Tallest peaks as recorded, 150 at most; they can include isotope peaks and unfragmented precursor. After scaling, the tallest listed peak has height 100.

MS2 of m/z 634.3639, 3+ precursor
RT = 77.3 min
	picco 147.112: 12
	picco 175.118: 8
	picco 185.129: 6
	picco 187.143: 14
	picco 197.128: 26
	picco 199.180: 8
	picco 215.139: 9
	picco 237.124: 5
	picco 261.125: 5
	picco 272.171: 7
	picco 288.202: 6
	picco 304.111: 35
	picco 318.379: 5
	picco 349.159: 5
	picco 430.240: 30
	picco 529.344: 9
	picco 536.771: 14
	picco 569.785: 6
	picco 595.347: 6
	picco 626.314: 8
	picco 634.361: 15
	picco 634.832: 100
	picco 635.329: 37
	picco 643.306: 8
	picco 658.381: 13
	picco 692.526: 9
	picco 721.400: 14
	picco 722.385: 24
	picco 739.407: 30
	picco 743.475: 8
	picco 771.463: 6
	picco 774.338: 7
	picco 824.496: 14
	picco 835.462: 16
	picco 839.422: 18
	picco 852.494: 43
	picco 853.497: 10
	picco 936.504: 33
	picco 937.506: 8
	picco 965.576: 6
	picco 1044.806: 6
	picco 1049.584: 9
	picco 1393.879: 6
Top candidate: VRIPEGSILTLDM(ox)LTVK [99%]
PTMs: oxidation on M13; Elemental formula: C84H149N21O26S; Theoretical neutral mass: 1900.0703 Da; Protein: N-acetylneuraminate-9-phosphate synthase (NANS, Q1RMX7); Taxon: Bos taurus; Measured neutral mass: 1900.070 Da; Residues whose order the peaks leave open: V1-E5, G6-S7, D12-M13, L14-V16
Marked peaks:
- 147.112: y1
- 595.347: b5
- 634.361: precursor^3+
- 721.400: b13^2+
- 722.385: y6
- 739.407: b7
- 771.463: y7-CH4SO
- 824.496: a8
- 835.462: y7
- 852.494: b8
- 853.497: b8 isotope
- 936.504: y8
- 937.506: y8 isotope
- 965.576: b9
- 1049.584: y9

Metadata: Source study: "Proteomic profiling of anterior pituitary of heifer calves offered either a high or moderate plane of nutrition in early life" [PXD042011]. Species: Bos taurus. The sample: material: anterior pituitary; time: 21 weeks of age. Proteolytic enzyme: trypsin. Acquisition: HCD on Q Exactive HF.